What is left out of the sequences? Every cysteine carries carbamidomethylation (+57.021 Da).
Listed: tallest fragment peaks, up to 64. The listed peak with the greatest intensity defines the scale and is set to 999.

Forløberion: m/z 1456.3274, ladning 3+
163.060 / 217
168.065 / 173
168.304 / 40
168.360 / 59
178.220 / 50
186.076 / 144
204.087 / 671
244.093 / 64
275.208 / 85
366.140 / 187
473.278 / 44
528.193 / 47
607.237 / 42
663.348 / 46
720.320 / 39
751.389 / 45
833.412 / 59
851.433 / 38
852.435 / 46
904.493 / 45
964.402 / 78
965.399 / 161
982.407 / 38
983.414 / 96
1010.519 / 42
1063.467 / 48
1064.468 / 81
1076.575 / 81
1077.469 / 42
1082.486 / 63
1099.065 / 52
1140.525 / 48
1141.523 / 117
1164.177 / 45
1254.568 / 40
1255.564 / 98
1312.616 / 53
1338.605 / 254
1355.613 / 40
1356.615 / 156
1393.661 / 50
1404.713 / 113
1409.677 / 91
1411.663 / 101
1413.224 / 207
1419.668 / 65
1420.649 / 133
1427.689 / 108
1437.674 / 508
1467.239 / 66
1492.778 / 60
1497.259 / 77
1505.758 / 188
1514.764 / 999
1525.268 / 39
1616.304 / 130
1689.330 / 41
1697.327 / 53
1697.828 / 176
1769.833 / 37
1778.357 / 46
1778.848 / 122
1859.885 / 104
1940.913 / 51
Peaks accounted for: 275.208 -> y2, 663.348 -> y5, 904.493 -> y7, 1076.575 -> y9, 244.093 -> b2, 607.237 -> b5, 720.320 -> b6, 833.412 -> b7, 1077.469 -> b9, 168.065 -> HexNAc-2H2O oxonium, 186.076 -> HexNAc-H2O oxonium, 204.087 -> HexNAc oxonium, 366.140 -> HexHexNAc oxonium, 528.193 -> Hex2HexNAc oxonium, 1413.224 -> Y0^2+, 1514.764 -> Y1^2+, 1616.304 -> Y2^2+, 1697.327 -> Y3^2+, 1778.357 -> Y4^2+, 1697.828 -> Y3^2+ isotope, 1778.848 -> Y4^2+ isotope
Top hit: ENYAELLEDAFLKN[+1540.5285]VTAQICIDKK at M+1
Conf.: 90%
Modified residues: an N-glycan of composition HexNAc2Hex7 on N14 | Chemical formula: C183H297N33O86S | Source protein: Collagen alpha-1(VI) chain (COL6A1, P12109) | Protein positions: 791-814 | Taxon: Homo sapiens | Neutral mass: 4365.960 Da (M+1 peak) | Residues the ladder does not order: E1-N2, Y3-E5, E8-D9, A10-V15, T16-A17, Q18-I19, C20-D22

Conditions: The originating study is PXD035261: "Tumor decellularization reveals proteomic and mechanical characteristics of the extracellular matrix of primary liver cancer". Sample origin: Homo sapiens. Proteolysis: trypsin. Instrument = Orbitrap Fusion Lumos; fragmentation = HCD.